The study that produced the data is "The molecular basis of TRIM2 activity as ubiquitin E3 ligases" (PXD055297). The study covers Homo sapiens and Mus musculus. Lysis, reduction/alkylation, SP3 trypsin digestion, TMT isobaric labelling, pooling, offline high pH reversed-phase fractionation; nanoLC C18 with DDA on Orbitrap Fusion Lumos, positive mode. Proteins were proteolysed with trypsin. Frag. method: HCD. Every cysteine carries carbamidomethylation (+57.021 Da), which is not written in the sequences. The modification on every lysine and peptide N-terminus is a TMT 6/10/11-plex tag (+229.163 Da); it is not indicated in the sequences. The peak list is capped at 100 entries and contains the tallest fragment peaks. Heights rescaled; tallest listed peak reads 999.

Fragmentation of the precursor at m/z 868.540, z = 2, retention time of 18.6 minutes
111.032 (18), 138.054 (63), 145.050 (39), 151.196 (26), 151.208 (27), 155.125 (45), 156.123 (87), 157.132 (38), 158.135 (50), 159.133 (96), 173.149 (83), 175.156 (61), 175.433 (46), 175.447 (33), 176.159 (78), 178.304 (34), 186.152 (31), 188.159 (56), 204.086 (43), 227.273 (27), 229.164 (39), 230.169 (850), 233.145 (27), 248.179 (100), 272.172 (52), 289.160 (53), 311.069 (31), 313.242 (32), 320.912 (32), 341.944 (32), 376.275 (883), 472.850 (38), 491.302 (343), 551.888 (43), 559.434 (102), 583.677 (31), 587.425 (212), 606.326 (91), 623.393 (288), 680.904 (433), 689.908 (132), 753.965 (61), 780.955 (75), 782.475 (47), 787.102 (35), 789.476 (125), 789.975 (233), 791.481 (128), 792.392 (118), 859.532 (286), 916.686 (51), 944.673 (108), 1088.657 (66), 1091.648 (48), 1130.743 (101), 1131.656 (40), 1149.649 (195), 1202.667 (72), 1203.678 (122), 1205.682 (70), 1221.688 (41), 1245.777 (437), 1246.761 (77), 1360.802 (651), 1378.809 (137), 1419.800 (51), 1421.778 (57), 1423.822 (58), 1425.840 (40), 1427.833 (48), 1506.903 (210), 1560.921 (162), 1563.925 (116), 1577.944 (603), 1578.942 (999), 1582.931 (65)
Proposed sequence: KKGEDDK
ID confidence: 0.95
Theoretical neutral mass: 1735.0651 Da
Bond coverage: 5 of 6
Observed mass: 1735.065 Da
Fragment assignments: y1 at 376.275, whole tag at 230.169, b6 at 1360.802, b5 at 1245.777, b6^2 at 680.904, y2 at 491.302, b5^2 at 623.393, precursor-H2O^2 at 859.532, b1 at 587.425, y6 at 1149.649, y5 at 792.392, b2 at 944.673, a1 at 559.434, b4 at 1130.743, y3 at 606.326, a2 at 916.686